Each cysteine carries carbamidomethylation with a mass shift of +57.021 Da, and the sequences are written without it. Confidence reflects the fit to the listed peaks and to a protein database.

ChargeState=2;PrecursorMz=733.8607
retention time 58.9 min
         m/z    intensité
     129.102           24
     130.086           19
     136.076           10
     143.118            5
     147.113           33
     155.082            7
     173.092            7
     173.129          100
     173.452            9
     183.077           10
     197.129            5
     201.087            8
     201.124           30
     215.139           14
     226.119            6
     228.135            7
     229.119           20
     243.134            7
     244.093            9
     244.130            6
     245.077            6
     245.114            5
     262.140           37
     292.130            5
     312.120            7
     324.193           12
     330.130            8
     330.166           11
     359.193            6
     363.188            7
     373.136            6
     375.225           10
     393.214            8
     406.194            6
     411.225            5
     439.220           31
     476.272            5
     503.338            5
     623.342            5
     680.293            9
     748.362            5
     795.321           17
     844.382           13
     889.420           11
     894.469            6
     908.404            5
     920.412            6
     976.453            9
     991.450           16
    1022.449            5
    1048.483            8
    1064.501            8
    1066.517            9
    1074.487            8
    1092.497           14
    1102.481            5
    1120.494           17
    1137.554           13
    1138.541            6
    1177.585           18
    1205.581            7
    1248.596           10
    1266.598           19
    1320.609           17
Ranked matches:
  SIEAGDRDFTLDK (confidence 0.99)
PTMs: none | Mass error: +1.3 ppm | Explained intensity: 68% | Bonds covered: 9 of 12 | Order not fixed by the main ion series: S1-I2, G5-D6, R7-D8
Ions assigned: 173.129 (a2), 262.140 (y2), 147.113 (y1), 201.124 (b2), 129.102 (y1-H2O), 229.119 (LD internal), 130.086 (y1-NH3), 1266.598 (y11), 1177.585 (a11), 1320.609 (b12), 991.450 (b9), 215.139 (TL internal), 1092.497 (b10), 1137.554 (y10), 844.382 (b8), 330.166 (b3), 183.077 (EA-H2O internal), 1248.596 (y11-H2O), 375.225 (y3), 1066.517 (y9), 244.093 (AGD internal), 1064.501 (a10), 1074.487 (b10-H2O), 201.087 (EA internal), 243.134 (IE internal), 1205.581 (b11), 173.092 (EA-CO internal), 373.136 (EAGD internal), 244.130 (y2-H2O), 894.469 (y7), 197.129 (TL-H2O internal), 245.114 (y2-NH3), 623.342 (y5), 476.272 (y4)

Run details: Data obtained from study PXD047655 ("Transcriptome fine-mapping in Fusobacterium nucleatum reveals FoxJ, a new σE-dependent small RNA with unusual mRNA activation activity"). The biological source of the sample is Fusobacterium nucleatum subsp. nucleatum ATCC 23726. Experimental condition: strain: ATCC 23726; material: cells; genome: NZ_CP028109.1. Proteins were cut into peptides with trypsin. Spectra were acquired by HCD fragmentation; the instrument was Orbitrap Fusion.